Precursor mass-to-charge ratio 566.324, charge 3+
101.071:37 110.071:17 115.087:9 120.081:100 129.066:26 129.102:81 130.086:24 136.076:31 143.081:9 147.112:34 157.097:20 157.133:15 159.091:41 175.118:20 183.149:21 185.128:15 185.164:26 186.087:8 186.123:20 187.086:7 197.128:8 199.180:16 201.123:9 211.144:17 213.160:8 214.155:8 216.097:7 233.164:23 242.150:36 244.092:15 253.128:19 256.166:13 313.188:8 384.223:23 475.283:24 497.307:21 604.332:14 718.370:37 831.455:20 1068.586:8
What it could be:
* AALQIIAGQLNESQIK: 99%
Modified residues: none; Elemental formula: C74H129N21O24; Matched intensity: 44%; Protein: Calmodulin (PCOR1329_LOCUS17204, A0ABN9R383); Protein positions: 340-355; Observed mass: 1695.950 Da; Order taken from the database: I6-Q9, S13-I15
Assigned peaks: 129.10 y_1-H2O, 718.37 y_6, 101.07 imm Q, 242.15 internal-IAG, 147.11 y_1, 475.28 y_4, 130.09 y_1-NH3, 384.22 b_4, 497.31 b_5, 831.46 y_7, 604.33 y_5, 256.17 b_3, 143.08 b_2, 115.09 a_2, 313.19 internal-ALQ

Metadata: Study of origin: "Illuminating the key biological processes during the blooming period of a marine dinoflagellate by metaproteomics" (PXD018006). The sample is from Prorocentrum donghaiense. Experimental condition: material: cells (field phytoplankton); setting: coastal sea, dinoflagellate bloom area; extract: tryptic peptides, high-pH reversed-phase fraction. Digestion enzyme: trypsin. Spectra were acquired by HCD fragmentation; the instrument was Q Exactive HF.